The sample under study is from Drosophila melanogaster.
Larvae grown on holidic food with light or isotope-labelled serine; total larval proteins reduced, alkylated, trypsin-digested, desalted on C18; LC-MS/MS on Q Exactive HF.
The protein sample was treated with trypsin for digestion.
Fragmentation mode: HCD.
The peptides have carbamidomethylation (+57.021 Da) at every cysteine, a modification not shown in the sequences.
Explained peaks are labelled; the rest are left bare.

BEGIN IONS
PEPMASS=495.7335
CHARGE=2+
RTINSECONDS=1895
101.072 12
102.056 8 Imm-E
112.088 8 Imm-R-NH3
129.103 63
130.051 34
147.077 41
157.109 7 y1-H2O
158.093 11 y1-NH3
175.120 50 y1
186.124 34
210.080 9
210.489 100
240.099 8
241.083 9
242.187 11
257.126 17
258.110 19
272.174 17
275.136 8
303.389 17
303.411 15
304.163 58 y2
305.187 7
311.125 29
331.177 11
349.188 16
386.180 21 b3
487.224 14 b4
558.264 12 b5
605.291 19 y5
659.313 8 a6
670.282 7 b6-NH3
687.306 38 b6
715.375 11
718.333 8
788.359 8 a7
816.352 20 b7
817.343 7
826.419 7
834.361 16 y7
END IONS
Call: RNDTAEER - secure
Modified residues: none
Calculated monoisotopic mass: 989.4526 Da
Mass error: -0.2 ppm
Bonds covered: 6 of 7
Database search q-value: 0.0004
Neutral mass: 989.452 Da